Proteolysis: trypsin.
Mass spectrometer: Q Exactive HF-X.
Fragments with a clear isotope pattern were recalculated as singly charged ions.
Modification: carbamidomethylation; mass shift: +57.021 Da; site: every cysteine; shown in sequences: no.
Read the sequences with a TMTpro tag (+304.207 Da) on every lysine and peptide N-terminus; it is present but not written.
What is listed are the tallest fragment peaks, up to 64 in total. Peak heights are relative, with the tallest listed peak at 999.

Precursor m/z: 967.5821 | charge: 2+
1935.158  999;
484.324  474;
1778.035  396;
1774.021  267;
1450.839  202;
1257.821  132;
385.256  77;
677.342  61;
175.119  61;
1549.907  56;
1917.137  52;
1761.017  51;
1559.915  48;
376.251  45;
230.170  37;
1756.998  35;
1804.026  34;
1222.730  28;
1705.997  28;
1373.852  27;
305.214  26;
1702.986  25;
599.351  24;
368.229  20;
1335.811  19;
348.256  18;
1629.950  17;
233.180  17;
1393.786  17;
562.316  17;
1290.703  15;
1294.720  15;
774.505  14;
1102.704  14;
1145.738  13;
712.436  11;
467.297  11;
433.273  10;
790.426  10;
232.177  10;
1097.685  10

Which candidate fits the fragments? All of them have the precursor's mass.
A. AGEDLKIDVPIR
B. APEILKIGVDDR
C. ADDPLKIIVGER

A, which is AGEDLKIDVPIR. The b and y ion matches total 15 for A, 2 for B and 2 for C.

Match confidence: high
Fragment ions: 484.324 [y4], 1450.839 [b8], 1257.821 [y8], 385.256 [y3], 677.342 [b4], 175.119 [y1], 1549.907 [b9], 376.251 [b1], 1222.730 [b6], 305.214 [tag ion], 599.351 [y5], 368.229 [y3-17], 1335.811 [b7], 348.256 [a1], 562.316 [b3], 774.505 [internal-DLKI], 712.436 [y6], 467.297 [y4-17], 433.273 [b2], 790.426 [b5]